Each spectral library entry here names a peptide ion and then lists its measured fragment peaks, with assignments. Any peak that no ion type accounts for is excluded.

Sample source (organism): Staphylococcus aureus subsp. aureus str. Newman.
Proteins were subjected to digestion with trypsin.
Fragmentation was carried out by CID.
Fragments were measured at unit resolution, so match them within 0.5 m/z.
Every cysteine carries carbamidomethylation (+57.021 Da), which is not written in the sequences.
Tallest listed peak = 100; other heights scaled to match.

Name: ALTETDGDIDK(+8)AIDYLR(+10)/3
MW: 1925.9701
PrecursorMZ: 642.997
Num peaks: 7
461.35 7 y3
613.28 13 b6-H2O
689.47 6 y5
756.87 39 y13²⁺
821.57 19 y14²⁺
863.01 11 b16-H2O²⁺ or y15-H2O²⁺
872.03 100 y15²⁺ or b16²⁺
Posterior probability: 99%